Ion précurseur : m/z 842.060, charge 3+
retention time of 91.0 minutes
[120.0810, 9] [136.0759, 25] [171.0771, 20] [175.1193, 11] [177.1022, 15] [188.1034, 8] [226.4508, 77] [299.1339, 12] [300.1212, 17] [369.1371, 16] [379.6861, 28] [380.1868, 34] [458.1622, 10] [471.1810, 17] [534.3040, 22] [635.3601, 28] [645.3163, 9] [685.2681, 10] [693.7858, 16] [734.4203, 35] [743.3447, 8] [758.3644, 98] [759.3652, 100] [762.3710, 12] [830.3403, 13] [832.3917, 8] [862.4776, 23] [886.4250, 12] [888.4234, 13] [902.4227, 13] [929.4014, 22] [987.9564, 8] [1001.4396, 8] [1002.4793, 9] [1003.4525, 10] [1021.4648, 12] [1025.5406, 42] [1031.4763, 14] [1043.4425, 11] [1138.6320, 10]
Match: AHC[Carbamidomethyl]PNSYVNNNDIYQVTPVYR
Confidence: 99%
Other candidates: none in contention
PTMs: carbamidomethylation on C3
Calculated monoisotopic mass: 2523.1601 Da
Share of listed intensity explained: 35%
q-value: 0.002
Protein's organism: Homo sapiens
Neutral mass: 2523.158 Da
Cleavage: one end was not made by the enzyme
Annotation:
- y8, 1025.5406
- y6, 734.4203
- y5, 635.3601
- imm Y, 136.0759
- y7, 862.4776
- y4, 534.3040
- b8, 929.4014
- b12++, 693.7858
- b3, 369.1371
- b7, 830.3403
- y17-NH3++, 1021.4648
- y1, 175.1193
- b9, 1043.4425
- int. NNND, 458.1622
- y9, 1138.6320
- b12-NH3++, 685.2681

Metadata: The biological source of the sample is Homo sapiens. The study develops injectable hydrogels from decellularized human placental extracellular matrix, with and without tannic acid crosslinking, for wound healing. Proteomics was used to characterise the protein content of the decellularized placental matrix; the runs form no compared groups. Experimental condition: material: decellularized placental extracellular matrix. Digest: trypsin. Instrument | Orbitrap Exploris 480.